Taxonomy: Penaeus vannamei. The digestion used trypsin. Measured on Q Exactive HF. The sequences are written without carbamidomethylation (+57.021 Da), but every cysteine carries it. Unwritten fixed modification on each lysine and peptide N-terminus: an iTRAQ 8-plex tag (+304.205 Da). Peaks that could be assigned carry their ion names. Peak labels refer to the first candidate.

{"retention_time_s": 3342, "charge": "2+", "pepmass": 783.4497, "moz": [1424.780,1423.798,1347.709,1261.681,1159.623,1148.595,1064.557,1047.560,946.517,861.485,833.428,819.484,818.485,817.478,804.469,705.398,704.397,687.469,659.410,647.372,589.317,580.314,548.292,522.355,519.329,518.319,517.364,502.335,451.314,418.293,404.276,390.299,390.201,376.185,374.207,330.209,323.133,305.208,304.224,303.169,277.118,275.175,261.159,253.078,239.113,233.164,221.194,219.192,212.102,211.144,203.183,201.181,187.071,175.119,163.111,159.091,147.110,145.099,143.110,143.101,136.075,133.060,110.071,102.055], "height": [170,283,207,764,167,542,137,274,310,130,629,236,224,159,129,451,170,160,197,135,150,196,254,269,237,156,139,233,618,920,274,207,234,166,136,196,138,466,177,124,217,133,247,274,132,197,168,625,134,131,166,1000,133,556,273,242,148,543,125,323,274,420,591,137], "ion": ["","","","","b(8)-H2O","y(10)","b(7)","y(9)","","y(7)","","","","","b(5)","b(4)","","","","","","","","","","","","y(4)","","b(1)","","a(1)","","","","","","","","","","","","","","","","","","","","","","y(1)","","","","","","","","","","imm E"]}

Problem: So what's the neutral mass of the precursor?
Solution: Neutral mass = 2 × (m/z − 1.00728) = 1564.885 Da.

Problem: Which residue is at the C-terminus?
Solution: Arginine, written R.

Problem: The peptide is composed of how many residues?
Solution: The peptide is 11 residues long.

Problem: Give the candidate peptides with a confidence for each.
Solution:
  LTGEVMEIITR | 99%

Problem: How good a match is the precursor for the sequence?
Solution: Calc. m/z 783.4473, error +3.0 ppm.

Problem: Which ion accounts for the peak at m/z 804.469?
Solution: That peak, m/z 804.469, is b(5): the first 5 residues (LTGEV), charge 1+.